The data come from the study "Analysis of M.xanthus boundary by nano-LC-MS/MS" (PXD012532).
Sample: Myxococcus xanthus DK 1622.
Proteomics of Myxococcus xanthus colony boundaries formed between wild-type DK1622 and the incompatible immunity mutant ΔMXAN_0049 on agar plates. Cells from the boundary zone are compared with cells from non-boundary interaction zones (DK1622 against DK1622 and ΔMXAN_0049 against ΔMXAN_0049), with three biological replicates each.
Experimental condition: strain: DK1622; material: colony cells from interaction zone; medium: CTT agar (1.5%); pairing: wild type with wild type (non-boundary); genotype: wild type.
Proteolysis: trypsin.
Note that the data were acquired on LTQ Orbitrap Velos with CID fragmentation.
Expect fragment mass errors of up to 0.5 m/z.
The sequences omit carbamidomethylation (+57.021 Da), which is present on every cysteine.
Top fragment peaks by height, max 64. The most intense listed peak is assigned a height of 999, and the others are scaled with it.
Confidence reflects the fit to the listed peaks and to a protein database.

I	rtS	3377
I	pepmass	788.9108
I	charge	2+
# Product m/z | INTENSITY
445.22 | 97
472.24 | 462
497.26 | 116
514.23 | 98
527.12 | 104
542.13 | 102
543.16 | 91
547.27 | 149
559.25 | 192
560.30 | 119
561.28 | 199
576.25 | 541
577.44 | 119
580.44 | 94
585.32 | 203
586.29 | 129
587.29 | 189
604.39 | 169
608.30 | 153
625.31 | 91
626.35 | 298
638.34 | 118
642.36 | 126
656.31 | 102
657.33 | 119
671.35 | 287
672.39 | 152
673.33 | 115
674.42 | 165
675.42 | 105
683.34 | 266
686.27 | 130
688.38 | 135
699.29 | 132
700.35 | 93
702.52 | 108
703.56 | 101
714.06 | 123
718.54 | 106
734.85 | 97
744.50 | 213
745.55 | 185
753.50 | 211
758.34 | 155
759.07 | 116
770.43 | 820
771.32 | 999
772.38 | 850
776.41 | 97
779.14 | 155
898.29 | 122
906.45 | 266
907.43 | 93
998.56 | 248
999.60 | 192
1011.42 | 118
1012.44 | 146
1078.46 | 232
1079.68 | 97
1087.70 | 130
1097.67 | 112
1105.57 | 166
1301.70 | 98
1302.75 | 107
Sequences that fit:
1) KEQLGDGYTPLVEK	tentative, 45%
2) KEQLGDGYTLPVEK	speculative, 5%
The order of two neighbouring residues is in doubt.
Observed mass: 1575.807 Da
Fragment ions under the best match:
m/z 585.32: y5
m/z 671.35: b6
m/z 672.39: b6 iso1
m/z 686.27: y6
m/z 906.45: y8
m/z 907.43: y8 iso1
m/z 1078.46: y10
m/z 1301.70: b12